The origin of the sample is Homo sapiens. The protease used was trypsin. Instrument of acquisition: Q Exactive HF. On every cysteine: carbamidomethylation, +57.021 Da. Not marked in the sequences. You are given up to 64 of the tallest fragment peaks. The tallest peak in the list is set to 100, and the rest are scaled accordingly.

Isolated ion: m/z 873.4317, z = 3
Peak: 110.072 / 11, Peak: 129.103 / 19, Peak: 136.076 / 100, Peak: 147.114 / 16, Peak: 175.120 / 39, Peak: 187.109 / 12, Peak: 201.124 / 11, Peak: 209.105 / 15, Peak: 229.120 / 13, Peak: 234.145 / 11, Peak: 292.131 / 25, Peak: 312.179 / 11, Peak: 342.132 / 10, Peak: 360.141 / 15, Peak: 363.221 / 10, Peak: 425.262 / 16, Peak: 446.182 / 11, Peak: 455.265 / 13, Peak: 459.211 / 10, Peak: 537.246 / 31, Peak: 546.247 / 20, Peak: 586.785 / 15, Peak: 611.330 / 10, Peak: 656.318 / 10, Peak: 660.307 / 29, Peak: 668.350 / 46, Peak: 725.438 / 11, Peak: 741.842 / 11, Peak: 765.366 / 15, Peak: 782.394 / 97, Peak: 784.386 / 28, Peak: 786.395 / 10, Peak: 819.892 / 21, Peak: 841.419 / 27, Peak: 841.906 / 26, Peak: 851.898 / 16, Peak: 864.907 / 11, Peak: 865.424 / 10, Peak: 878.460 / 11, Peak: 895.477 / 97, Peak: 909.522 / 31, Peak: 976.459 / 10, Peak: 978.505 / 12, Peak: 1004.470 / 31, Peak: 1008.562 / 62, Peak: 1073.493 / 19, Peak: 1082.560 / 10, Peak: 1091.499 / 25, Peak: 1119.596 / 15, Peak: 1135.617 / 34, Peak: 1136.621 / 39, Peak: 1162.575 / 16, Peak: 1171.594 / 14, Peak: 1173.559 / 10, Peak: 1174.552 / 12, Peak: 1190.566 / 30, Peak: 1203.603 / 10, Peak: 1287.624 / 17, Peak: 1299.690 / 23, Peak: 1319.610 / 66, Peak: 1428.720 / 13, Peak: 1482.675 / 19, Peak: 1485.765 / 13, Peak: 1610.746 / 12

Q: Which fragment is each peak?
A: 110.07 is imm H, 136.08 is imm Y, 175.12 is y1, 187.11 is internal SV, 201.12 is internal VE-CO, 229.12 is internal VE, 292.13 is internal YQ, 312.18 is y2, 425.26 is y3, 446.18 is b3, 537.25 is b9-H2O(2+), 546.25 is b9(2+), 586.79 is b10-H2O(2+), 611.33 is y5, 656.32 is b5, 660.31 is b11(2+), 668.35 is y6, 741.84 is b12(2+), 765.37 is y7-NH3, 782.39 is y7, 784.39 is b6, 878.46 is y8-NH3, 895.48 is y8, 1004.47 is b8, 1008.56 is y9, 1073.49 is b9-H2O, 1091.50 is b9, 1119.60 is y10-NH3, 1136.62 is y10, 1162.58 is a10, 1190.57 is b10, 1299.69 is y11, 1319.61 is b11, 1428.72 is y12, 1482.68 is b12, 1610.75 is b13

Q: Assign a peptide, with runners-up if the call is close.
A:
- CERPLQGYSVEYQLLNGGELHR, 0.99

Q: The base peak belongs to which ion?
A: The ion at m/z 136.076 is imm Y, corresponding to the immonium ion of tyrosine.

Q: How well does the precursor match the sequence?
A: theoretical_mz=873.4308; error=+1.0 ppm.